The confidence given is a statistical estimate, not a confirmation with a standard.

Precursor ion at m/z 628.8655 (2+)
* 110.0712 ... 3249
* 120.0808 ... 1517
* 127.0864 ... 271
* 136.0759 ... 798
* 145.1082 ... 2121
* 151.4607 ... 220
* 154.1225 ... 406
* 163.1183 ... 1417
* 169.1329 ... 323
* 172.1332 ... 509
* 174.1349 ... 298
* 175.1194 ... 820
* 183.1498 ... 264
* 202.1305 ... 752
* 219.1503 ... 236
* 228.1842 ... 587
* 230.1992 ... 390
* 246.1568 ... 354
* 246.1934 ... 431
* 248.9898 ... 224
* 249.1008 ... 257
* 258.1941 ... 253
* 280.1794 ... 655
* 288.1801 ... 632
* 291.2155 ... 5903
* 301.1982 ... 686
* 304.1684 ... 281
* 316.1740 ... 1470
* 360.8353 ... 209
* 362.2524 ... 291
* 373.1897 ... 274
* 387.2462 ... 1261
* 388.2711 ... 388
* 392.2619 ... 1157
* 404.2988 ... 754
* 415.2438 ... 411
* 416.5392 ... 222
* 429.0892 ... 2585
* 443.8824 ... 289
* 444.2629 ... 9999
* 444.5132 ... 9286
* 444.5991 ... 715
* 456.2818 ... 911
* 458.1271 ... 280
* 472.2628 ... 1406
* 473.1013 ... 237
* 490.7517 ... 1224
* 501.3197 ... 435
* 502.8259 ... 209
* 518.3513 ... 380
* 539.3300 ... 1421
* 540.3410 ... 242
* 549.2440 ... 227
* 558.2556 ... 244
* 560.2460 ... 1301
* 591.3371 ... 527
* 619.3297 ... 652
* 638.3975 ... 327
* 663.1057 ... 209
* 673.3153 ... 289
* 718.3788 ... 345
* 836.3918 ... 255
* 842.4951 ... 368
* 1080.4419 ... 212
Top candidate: (+144.10)-GNVGFVFTK(+144.10)
ID confidence: near certain, 99%
Other candidates: nothing close
Modifications: an iTRAQ 4-plex tag on the N-terminus and an iTRAQ 4-plex tag on K9 | Chemical formula: C54[13C]6H93N13[15N]2O14 | Monoisotopic mass: 1255.7168 Da | Mass error: -0.3 ppm | Order not fixed by the main ion series: none
Assignments: 120.0808 -> immonium F, 145.1082 -> cleaved tag, 174.1349 -> a1, 202.1305 -> b1, 288.1801 -> a2, 291.2155 -> y1, 304.1684 -> internal VGF, 316.1740 -> b2, 387.2462 -> a3, 392.2619 -> y2, 415.2438 -> b3, 444.2629 -> a4, 472.2628 -> b4, 539.3300 -> y3, 540.3410 -> y3 13C, 591.3371 -> a5, 619.3297 -> b5, 638.3975 -> y4, 842.4951 -> y6

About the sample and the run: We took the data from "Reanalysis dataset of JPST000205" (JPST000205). The sample was taken from Homo sapiens. iTRAQ 4-plex labelled peptides from HCT116 clones, SCX fractionation, reversed-phase LC-MS/MS on LTQ Orbitrap Velos with HCD (and CID) fragmentation. Experimental condition: strain: HCT116; material: cells; health: colorectal cancer; itraq mix: metastatic clone (116, 117) vs non-metastatic parent clone (114, 115). Proteolysis: trypsin. Mass spectrometer: LTQ Orbitrap Velos.